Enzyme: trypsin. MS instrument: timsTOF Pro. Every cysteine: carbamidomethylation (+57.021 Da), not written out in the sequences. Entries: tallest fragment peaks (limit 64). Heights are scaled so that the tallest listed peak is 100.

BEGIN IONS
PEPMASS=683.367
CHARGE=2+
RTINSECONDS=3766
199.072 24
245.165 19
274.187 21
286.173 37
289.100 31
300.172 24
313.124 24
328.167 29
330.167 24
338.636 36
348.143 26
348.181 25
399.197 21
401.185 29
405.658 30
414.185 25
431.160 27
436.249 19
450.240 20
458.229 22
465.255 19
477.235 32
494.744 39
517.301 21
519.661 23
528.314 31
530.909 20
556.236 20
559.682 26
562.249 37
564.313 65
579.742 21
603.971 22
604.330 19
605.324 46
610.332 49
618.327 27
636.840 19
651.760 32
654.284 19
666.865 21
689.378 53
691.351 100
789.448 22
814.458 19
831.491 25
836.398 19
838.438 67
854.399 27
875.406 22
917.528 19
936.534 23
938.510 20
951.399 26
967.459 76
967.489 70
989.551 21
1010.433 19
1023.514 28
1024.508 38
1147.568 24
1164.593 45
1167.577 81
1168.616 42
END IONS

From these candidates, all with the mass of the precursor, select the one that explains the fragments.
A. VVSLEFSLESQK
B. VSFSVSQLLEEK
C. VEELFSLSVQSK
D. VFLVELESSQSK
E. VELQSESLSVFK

Final answer: A, VVSLEFSLESQK.

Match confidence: confident
Labelled peaks:
- 286.173: b_3
- 604.330: y_5
- 691.351: y_6
- 838.438: y_7
- 967.459: y_8
- 1167.577: y_10